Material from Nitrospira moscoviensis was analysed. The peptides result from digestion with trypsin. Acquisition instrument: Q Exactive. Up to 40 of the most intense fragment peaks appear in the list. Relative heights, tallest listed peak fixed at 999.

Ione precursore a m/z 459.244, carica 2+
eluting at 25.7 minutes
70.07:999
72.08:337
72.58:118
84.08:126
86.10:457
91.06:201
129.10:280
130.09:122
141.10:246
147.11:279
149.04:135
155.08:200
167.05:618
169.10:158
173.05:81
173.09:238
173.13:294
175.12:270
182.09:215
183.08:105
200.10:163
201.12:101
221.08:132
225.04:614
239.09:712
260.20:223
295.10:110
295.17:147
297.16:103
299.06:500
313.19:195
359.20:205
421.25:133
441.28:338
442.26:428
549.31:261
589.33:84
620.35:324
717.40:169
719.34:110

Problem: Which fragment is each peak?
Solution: 175.12 = y1 | 421.25 = y3 | 549.31 = y4 | 620.35 = y5 | 717.40 = y6 | 359.20 = y6^2+ | 183.08 = b2-H2O | 173.09 = a2 | 297.16 = PAQ internal | 70.07 = imm P | 72.08 = imm V

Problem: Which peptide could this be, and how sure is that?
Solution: EAPAQVFR
Confidence: 99%
Other possibilities: none

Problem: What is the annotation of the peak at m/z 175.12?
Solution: m/z 175.12 represents y1, namely the last residue (R), charge 1+.

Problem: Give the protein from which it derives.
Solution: Glucose-6-phosphate 1-dehydrogenase (zwf2, A0A0K2GC32), residues 357 to 364.